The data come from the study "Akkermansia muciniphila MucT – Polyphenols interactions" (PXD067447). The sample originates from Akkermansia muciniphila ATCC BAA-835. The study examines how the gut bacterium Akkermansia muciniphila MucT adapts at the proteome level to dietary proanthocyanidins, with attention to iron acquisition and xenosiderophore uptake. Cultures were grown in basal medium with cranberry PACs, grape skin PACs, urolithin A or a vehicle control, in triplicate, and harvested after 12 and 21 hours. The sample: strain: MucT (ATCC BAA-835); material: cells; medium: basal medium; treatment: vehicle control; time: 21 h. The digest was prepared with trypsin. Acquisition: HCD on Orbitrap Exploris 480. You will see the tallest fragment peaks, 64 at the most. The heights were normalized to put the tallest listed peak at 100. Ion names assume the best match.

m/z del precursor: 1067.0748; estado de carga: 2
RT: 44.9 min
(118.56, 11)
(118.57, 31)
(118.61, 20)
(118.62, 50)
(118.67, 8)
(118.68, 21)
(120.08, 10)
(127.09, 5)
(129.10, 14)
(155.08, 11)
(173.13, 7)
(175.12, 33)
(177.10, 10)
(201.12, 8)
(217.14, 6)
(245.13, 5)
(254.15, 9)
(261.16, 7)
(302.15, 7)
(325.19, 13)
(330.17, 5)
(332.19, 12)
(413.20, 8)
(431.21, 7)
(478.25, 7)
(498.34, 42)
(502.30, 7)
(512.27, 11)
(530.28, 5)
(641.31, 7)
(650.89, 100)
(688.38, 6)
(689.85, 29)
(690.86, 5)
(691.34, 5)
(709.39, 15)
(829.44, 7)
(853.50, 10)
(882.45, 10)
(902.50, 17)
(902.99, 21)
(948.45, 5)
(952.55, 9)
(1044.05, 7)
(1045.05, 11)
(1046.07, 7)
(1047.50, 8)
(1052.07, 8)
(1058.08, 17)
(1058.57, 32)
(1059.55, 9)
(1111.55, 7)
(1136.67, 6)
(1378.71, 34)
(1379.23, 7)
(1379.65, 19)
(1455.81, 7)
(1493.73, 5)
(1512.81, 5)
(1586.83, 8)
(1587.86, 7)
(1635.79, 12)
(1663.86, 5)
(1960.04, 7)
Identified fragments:
175.12  y1
498.34  y4
650.89  y11^2
902.50  y16^2
201.12  b2
330.17  b3
431.21  b4
530.28  b5
1635.79  b15
853.50  y7-NH3
952.55  y8-NH3
1136.67  y10-NH3
1455.81  y13-NH3
1586.83  y14-NH3
413.20  b4-H2O
512.27  b5-H2O
173.13  a2
1058.08  precursor-H2O^2
1058.57  precursor-NH3^2
120.08  imm(F)
902.99  y16^2+i
Shortlist: {"SLETVMGDFAIVSREPIIR": "90%"}
Elemental formula: C94H157N25O29S | Matched intensity: 43% | Bonds covered: 7 of 18 | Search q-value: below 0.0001 | Protein match: Phosphoribosylformylglycinamidine synthase subunit PurL (purL, B2UP02) | Precursor neutral mass: 2132.135 Da